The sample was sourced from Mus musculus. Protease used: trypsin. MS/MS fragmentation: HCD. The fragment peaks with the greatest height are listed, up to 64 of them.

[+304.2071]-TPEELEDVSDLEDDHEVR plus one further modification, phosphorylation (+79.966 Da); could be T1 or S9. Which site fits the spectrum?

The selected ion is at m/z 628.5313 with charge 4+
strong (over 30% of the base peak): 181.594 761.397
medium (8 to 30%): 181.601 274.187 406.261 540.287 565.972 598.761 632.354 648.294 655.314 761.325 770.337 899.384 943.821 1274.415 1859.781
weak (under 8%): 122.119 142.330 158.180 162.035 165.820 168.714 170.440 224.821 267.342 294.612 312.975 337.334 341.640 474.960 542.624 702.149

b1 at 406.261, b3 at 632.354 and b4 at 761.397 can be explained by S9 but not by T1. The position is S9, as in [+304.2071]-TPEELEDVS[+79.9663]DLEDDHEVR.

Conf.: 99%
Marked peaks: y2 +VR at 274.187, y4 +HE at 540.287, y5 +D at 655.314, y6 +D at 770.337, y7 +E at 899.384, b1 +[+304.2071]-T at 406.261, b3 +PE at 632.354, b4 +E at 761.397, y10-H3PO4^2 at 598.761, y11-H3PO4^2 at 648.294